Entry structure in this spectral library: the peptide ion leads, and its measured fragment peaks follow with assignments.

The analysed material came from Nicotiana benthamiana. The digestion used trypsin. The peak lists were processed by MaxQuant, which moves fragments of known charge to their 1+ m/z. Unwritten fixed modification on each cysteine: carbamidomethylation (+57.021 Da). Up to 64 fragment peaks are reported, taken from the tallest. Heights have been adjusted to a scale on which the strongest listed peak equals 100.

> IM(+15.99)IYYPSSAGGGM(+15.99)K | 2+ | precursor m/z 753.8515
101.0714	3	?
110.0716	7	?
120.0810	9	?
123.0807	40	?
129.1024	10	y1-H2O
130.0652	4	?
130.0863	5	y1-NH3
136.0757	18	imm. Y
147.1128	9	y1
157.1336	4	?
169.1336	6	?
175.1190	9	?
180.1019	62	?
185.0558	5	?
185.1285	5	?
197.1285	9	b2-CH4SO
201.1234	6	?
228.1343	3	?
229.1182	3	?
233.1318	7	a2
242.1499	4	?
244.1003	11	?
246.1561	3	?
249.1595	3	internal IY-CO
261.1267	100	b2
277.1544	5	internal IY
318.1083	9	?
346.1036	21	?
374.2106	41	b3
408.1913	3	y4
424.1900	21	internal M(+15.99)IY
431.1920	6	?
440.2175	5	internal IYY
452.1848	4	?
459.1872	12	?
464.2462	4	?
465.2123	6	y5
492.2522	3	?
508.1750	3	?
509.2794	13	a4
537.2741	14	b4
560.2789	15	?
579.2739	3	?
587.2534	11	internal M(+15.99)IYY
623.2823	5	y7
636.3363	14	b5-CH4SO
659.3469	5	?
672.3438	4	?
678.3416	5	?
710.3144	4	y8
743.3685	50	y9-CH4SO
789.3555	6	y9-H2O
806.4011	6	?
807.3668	90	y9
836.4516	4	?
906.4319	23	y10-CH4SO
917.4348	3	?
934.4587	17	?
970.4299	35	y10
1047.5432	18	?
1069.4952	19	y11-CH4SO
1133.4937	27	y11
1182.5793	20	y12-CH4SO
1246.5767	25	y12
Confidence: very high

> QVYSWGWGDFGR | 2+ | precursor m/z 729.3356
101.0714	11	a1
120.0810	22	imm. F
123.0807	14	?
129.1024	30	?
130.0653	88	?
130.0864	17	?
136.0758	100	imm. Y
143.1180	14	?
147.1128	26	?
157.1337	12	?
159.0917	55	imm. W
169.1337	11	?
170.0600	24	?
171.1128	10	?
175.1190	21	y1
182.1289	32	?
183.1129	38	?
185.1285	37	?
187.1442	7	?
200.1394	75	a2
201.1233	8	?
210.1237	28	b2-H2O
211.1078	11	b2-NH3
214.6584	14	?
223.1076	12	internal YS-CO
228.1343	40	b2
233.0919	10	internal YS-H2O
242.1500	7	?
251.1028	12	internal YS
256.1655	47	?
279.0976	15	?
320.1608	17	?
327.2389	12	?
333.1919	13	?
348.1190	9	?
373.1871	8	b3-H2O
374.1714	8	b3-NH3
379.2087	54	y3
391.1974	11	b3
404.2292	12	?
460.2195	8	b4-H2O
503.2977	8	?
532.3251	8	?
551.2574	27	y5
604.3452	13	?
629.2715	10	?
658.3883	24	?
726.4059	9	?
737.3370	24	y6
757.4205	9	?
773.4153	32	?
794.3583	99	y7
847.4471	18	?
886.4994	36	?
953.5422	14	?
971.5156	17	?
980.4378	43	y8
1067.4694	57	y9
1082.5885	8	?
1086.5577	26	?
1104.5679	18	?
1230.5326	88	y10
1439.6523	35	?
1456.6759	39	?
Confidence: very high

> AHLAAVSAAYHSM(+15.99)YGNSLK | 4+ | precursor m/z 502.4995
110.0715	39	imm. H
120.0809	11	?
123.0805	6	?
129.1023	27	y1-H2O
130.0863	16	y1-NH3
131.0815	28	internal SA-CO
136.0756	36	imm. Y
143.1178	13	internal AV-CO
147.1127	26	y1
159.0763	17	internal SA
171.1126	18	internal AV
173.1283	15	internal SL-CO
175.1188	11	?
192.0766	6	?
201.1232	33	internal SL
207.1127	5	internal AY-CO
209.1031	34	b2
213.1461	18	?
230.1132	9	internal SAA
235.1074	9	internal AY
244.1652	7	?
254.1496	20	?
260.1966	10	y2
272.1601	24	?
290.0621	9	?
299.0613	10	?
300.1548	10	?
301.1291	12	internal YH
315.1658	12	internal NSL
322.1870	25	b3
325.2229	11	?
333.1764	12	?
343.2337	9	?
350.1794	11	?
353.2178	29	?
371.2280	9	?
372.1661	10	internal AYH
393.2241	39	b4
436.2661	18	a5
440.2476	6	?
464.2612	100	b5
470.2350	6	?
485.2711	12	?
518.2925	10	y5
530.2352	6	?
563.3297	29	b6
587.3301	9	?
632.3506	11	b7-H2O
681.3563	10	y6
764.3925	6	y7-CH4SO
828.3911	6	y7
851.4252	21	y8-CH4SO
915.4229	28	y8
988.4839	21	y9-CH4SO
1034.4717	7	y9-H2O
1052.4813	42	y9
1151.5458	8	y10-CH4SO
1215.5446	25	y10
1222.5842	12	y11-CH4SO
1286.5829	39	y11
1293.6208	10	y12-CH4SO
1357.6199	19	y12
1380.6534	20	y13-CH4SO
1444.6515	32	y13
Confidence: very high

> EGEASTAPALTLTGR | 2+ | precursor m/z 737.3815
101.0713	2	?
102.0553	6	a1
110.0716	1	?
120.0809	2	?
129.1023	4	?
130.0499	4	?
136.0756	4	?
147.1127	3	?
155.0813	1	?
159.0764	2	a2
169.0607	6	b2-H2O
169.0970	1	internal AP
171.0762	1	?
175.0865	1	?
175.1189	3	y1
183.1491	5	?
187.0712	6	b2
201.0869	7	internal EA
201.1232	1	?
211.1440	2	?
224.1027	1	?
232.1402	2	y2
242.1132	3	?
258.1082	5	internal GEA
270.1081	6	?
288.1185	2	a3
298.1034	16	b3-H2O
301.1866	3	?
313.1501	1	?
316.1137	10	b3
323.1348	7	?
333.1877	3	y3
341.1454	2	?
351.1294	3	?
369.1409	14	b4-H2O
382.2078	2	?
387.1504	4	b4
410.1656	2	?
428.1771	2	?
438.1624	3	?
446.2721	3	y4
456.1722	3	b5-H2O
521.1990	4	?
539.2095	4	?
547.3198	7	y5
557.2201	3	b6-H2O
560.2786	4	?
610.2464	7	?
628.2572	4	b7-H2O
646.2668	1	b7
660.4035	3	y6
706.3719	1	?
731.4409	3	y7
828.4933	100	y8
885.4666	1	?
899.5303	27	y9
979.5036	2	?
1000.5782	23	y10
1051.5894	7	?
1053.5371	2	?
1087.6099	24	y11
1158.6469	11	y12
1263.6539	2	?
1472.7587	5	?
Confidence: very high